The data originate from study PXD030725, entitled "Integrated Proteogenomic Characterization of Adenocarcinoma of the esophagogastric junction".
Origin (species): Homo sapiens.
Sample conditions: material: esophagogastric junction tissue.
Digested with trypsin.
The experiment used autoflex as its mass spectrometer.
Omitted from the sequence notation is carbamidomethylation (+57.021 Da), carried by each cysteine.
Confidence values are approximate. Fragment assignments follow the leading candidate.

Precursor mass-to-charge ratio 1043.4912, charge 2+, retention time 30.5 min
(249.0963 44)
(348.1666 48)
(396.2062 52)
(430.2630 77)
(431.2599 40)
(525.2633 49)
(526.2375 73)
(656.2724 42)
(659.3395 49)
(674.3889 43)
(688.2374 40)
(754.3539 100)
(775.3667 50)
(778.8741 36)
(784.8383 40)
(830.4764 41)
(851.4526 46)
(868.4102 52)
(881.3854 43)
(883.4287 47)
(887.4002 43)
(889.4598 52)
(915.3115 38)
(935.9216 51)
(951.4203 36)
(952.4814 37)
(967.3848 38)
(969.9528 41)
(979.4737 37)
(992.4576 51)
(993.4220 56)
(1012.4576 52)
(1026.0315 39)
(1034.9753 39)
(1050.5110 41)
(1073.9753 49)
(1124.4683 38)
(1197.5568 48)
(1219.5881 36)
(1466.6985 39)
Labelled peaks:
430.26: y4
659.34: y6
526.24: b5
754.35: b7
868.41: b8
1197.56: b11
951.42: b9-H2O
1034.98: prec-NH3++
Candidate peptides:
- AVSMHEVNTEVTENDPVSK: probable
Modified residues: none; Precursor mass error: -0.3 ppm; Taxon: Homo sapiens; Precursor neutral mass: 2084.968 Da; Order taken from the database: A1-H5, E6-V7, T9-V11, T12-E13, N14-D15, P16-K19